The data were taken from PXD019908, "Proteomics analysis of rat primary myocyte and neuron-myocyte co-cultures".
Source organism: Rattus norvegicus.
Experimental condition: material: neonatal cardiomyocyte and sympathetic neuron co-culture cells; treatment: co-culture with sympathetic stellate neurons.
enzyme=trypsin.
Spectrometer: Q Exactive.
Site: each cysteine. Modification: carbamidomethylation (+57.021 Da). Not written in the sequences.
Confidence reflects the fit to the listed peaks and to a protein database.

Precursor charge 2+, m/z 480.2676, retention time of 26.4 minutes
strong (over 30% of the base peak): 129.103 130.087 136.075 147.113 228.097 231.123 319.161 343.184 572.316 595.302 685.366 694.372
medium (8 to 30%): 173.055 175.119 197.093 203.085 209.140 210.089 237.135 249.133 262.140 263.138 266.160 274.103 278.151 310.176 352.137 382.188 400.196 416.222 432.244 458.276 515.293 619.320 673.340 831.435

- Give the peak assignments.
  - y1-18, 129.103
- y1-17, 130.087
- Y immonium, 136.075
- y1, 147.113
- b2-17, 249.133
- y2, 262.140
- b2, 266.160
- y3, 319.161
- internal HVY, 400.196
- y7(2+), 416.222
- y4, 432.244
- y5, 595.302
- y6, 694.372
- y7, 831.435

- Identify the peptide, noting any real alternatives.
  KHVYLGDK, 99%

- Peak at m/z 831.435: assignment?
  m/z 831.435 is due to y7, that is, the last 7 residues (HVYLGDK), charge 1+.

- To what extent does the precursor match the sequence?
  The computed m/z is 480.2691; the error is therefore -3.1 ppm.

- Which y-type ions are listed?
  y1, y2, y3, y4, y5, y6 and y7.

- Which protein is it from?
  Integrin subunit alpha 5 (Itga5, A0A8I6A7G7), residues 713 to 720.